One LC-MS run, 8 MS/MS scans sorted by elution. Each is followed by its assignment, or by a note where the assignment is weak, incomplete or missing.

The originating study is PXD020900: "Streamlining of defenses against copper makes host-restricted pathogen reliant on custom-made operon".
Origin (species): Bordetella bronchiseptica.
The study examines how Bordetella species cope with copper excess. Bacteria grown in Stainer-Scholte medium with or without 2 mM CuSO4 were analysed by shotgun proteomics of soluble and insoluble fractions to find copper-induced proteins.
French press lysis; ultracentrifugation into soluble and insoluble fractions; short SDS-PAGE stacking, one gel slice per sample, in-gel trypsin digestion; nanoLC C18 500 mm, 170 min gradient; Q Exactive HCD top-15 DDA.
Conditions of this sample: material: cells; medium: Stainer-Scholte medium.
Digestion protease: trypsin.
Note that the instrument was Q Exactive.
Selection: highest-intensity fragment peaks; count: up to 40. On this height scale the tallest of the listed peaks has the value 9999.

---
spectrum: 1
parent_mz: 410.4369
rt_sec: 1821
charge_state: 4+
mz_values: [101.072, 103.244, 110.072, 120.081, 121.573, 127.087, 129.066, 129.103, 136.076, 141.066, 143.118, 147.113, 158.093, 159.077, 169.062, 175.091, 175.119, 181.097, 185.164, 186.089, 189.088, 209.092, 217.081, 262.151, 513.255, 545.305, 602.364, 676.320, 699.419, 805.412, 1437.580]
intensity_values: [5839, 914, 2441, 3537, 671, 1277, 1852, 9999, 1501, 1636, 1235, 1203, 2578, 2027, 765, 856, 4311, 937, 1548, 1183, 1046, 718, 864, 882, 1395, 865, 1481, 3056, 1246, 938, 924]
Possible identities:
* GANADGSDFKYNHSR	0.90
Interpreted peaks:
  175.12 y1
  262.15 y2
  513.26 y4
  676.32 y5
  129.07 b2
  158.09 y1-NH3
  101.07 a2
  186.09 int. AN
  110.07 H immonium
  120.08 F immonium
  136.08 Y immonium

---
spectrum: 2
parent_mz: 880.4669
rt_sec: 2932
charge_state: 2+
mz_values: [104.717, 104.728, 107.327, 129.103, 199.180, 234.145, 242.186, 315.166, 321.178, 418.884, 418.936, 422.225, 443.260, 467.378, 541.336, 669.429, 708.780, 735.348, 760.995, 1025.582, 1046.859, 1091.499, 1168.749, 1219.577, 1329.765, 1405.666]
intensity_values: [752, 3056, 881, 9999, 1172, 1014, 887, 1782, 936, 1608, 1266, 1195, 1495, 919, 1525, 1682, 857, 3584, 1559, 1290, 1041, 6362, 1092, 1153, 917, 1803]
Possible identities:
* ILKGEKPGAMPSETSSK	0.90
Interpreted peaks:
  234.15 y2
  321.18 y3
  422.23 y4
  735.35 y7
  1091.50 y11
  1405.67 y14
  541.34 b5
  669.43 b6
  1025.58 b10
  129.10 y1-H2O
  199.18 a2
  242.19 int. LK
  315.17 int. KGE
  443.26 int. KGEK

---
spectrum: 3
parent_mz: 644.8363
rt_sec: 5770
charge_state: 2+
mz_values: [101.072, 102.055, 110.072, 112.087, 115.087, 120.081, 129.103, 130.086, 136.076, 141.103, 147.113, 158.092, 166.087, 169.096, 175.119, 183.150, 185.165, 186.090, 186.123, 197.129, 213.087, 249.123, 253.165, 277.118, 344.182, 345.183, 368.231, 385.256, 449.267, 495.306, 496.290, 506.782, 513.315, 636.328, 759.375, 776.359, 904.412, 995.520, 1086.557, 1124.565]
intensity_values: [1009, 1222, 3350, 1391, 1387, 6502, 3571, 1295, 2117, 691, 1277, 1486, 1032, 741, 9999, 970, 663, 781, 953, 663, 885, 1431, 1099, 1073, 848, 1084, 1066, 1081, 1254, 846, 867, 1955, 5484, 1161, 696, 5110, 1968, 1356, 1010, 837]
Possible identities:
* FEDRLDQPLR	0.99
Interpreted peaks:
  175.12 y1
  385.26 y3
  513.32 y4
  449.27 y7++
  506.78 y8++
  277.12 b2
  776.36 b6
  904.41 b7
  158.09 y1-NH3
  368.23 y3-NH3
  495.31 y4-H2O
  496.29 y4-NH3
  995.52 y8-NH3
  1124.57 y9-NH3
  249.12 a2
  636.33 p-NH3++
  101.07 Q immonium
  102.06 E immonium
  112.09 R-NH3 immonium
  120.08 F immonium

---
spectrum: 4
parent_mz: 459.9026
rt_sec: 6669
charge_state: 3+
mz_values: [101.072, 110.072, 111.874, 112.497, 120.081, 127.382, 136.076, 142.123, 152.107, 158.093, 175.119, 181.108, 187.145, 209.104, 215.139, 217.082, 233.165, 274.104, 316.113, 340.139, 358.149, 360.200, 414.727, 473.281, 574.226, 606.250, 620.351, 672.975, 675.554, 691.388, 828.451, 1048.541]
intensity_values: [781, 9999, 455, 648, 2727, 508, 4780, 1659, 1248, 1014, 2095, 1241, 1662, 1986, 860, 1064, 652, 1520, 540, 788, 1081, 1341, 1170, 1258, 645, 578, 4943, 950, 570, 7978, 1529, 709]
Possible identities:
* LTDGYHAFLQGR	0.99
Interpreted peaks:
  175.12 y1
  360.20 y3
  473.28 y4
  620.35 y5
  691.39 y6
  828.45 y7
  414.73 y7++
  1048.54 y9
  215.14 b2
  158.09 y1-NH3
  187.15 a2
  181.11 int. HA-CO
  209.10 int. HA
  217.08 int. TD
  274.10 int. TDG
  358.15 int. GYH
  101.07 Q immonium
  110.07 H immonium
  120.08 F immonium
  136.08 Y immonium

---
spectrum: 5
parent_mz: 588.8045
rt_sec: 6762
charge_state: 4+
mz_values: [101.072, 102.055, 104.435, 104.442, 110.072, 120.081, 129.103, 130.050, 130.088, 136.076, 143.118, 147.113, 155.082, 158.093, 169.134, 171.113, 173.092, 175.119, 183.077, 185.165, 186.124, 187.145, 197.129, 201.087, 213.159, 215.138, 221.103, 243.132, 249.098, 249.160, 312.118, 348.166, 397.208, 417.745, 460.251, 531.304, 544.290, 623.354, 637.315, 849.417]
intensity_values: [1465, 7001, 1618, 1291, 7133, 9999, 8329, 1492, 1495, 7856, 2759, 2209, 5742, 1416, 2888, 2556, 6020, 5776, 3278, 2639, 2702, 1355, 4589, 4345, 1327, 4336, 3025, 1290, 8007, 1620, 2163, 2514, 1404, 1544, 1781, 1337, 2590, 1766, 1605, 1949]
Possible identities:
* EAEIVAEAGKPGHITIATNM(ox)AGR	0.60
Interpreted peaks:
  175.12 y1
  849.42 y8
  201.09 b2
  158.09 y1-NH3
  183.08 b2-H2O
  312.12 b3-H2O
  102.06 a1
  173.09 a2
  110.07 H immonium

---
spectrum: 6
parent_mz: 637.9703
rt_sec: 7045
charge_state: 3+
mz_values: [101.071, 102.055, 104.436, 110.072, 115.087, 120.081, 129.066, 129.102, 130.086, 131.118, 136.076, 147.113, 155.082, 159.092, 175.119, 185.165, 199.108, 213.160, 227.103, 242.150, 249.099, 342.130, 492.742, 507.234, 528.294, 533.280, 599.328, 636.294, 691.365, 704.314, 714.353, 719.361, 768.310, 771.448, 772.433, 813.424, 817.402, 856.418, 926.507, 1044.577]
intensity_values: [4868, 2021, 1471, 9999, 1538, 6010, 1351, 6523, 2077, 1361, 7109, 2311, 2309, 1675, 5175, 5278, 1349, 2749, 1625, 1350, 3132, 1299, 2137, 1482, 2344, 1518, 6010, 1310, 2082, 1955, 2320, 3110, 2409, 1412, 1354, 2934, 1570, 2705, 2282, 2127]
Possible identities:
* IPEDTKEFAINM(ox)SNMR	0.60
Interpreted peaks:
  175.12 y1
  507.23 y4
  768.31 y6
  704.31 y6-CH4SO
  817.40 y7-CH4SO
  102.06 E immonium
  120.08 F immonium
Probably co-isolated: RTQFWHQLVDAPGQAR, charge 3, m/z 637.33; its peaks: b4 533.28, y6 599.33, y7 714.35, b5 719.36, y8 813.42, b6 856.42, y9 926.51

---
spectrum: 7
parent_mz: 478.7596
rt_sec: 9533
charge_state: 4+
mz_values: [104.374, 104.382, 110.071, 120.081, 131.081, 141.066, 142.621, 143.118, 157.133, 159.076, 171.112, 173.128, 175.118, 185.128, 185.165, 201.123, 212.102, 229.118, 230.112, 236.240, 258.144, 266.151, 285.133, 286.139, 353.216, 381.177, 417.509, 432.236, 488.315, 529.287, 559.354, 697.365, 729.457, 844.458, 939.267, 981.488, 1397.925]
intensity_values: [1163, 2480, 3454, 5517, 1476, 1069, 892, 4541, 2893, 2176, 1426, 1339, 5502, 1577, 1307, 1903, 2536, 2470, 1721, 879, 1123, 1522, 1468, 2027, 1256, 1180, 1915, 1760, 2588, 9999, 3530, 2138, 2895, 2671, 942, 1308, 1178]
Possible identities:
* ASAVLAASIFHFGQHTVR	0.90
Interpreted peaks:
  175.12 y1
  697.37 y6
  844.46 y7
  981.49 y8
  159.08 b2
  230.11 b3
  141.07 b2-H2O
  212.10 b3-H2O
  131.08 a2
  258.14 int. SAV
  110.07 H immonium
  120.08 F immonium

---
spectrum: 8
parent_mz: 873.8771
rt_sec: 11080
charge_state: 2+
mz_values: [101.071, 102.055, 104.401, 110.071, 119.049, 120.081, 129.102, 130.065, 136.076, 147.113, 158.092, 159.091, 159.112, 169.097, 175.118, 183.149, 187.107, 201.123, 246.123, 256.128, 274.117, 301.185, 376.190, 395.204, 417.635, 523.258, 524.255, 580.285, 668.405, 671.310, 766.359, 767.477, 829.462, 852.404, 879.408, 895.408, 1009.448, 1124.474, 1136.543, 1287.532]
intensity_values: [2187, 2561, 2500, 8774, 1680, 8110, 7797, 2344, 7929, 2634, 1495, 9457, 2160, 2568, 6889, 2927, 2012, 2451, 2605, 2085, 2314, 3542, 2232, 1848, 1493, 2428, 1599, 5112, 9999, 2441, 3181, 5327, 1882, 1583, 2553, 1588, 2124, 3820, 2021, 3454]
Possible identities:
* VSSWYDNEWGFSNR	0.99
Interpreted peaks:
  175.12 y1
  376.19 y3
  523.26 y4
  580.29 y5
  766.36 y6
  895.41 y7
  1009.45 y8
  1124.47 y9
  1287.53 y10
  187.11 b2
  158.09 y1-NH3
  169.10 b2-H2O
  256.13 b3-H2O
  159.11 a2
  246.12 int. SW-CO
  274.12 int. SW
  102.06 E immonium
  120.08 F immonium
  136.08 Y immonium
  159.09 W immonium
Probably co-isolated: RALIVDVPIEM(ox)DNGSIAHFEGYR, charge 3, m/z 873.44; its peaks: y3 395.20, b6 668.41, y5 671.31, b7 767.48, y7 879.41, y10 1136.54